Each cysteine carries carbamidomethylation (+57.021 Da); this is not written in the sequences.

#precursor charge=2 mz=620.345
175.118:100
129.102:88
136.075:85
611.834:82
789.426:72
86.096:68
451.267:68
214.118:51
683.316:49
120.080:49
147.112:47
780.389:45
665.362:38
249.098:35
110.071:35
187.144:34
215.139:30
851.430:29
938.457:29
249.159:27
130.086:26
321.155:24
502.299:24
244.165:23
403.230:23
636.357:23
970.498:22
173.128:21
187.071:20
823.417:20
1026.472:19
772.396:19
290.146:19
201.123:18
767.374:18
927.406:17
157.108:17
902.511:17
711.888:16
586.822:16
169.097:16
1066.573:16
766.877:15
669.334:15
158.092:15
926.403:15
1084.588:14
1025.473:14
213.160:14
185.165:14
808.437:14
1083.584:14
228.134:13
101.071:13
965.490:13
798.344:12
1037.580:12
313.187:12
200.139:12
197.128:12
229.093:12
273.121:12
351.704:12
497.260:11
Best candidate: RLYIQDLYR
P(correct): 0.99
Modified residues: none
Molecular formula: C57H90N16O15
Calculated mass: 1238.6772 Da
Share of listed intensity explained: 35%
Bonds covered: 5 of 8
Observed mass: 1238.675 Da
Order not shown by the fragments: Y3-D6
Annotated peaks:
m/z 175.118: y1
m/z 136.075: Y immonium
m/z 611.834: prec-NH3(2+)
m/z 789.426: b6
m/z 86.096: L/I immonium
m/z 451.267: y3
m/z 321.155: y2-NH3
m/z 970.498: y7
m/z 772.396: b6-NH3
m/z 157.108: y1-H2O
m/z 902.511: b7
m/z 158.092: y1-NH3
m/z 1084.588: y8+i
m/z 1083.584: y8
m/z 101.071: Q immonium

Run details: Sample source (organism): Prevotella intermedia ATCC 25611 = DSM 20706. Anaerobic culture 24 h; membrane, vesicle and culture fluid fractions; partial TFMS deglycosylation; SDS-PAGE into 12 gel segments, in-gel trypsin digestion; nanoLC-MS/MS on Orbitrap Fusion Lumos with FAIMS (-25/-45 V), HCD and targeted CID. Experimental condition: strain: ATCC 25611; medium: brain-heart infusion and tryptic soy broth with hemin, vitamin K and cysteine; time: 24 h growth. Proteins were cut into peptides with trypsin. Tandem mass spectra were obtained on Orbitrap Fusion Lumos.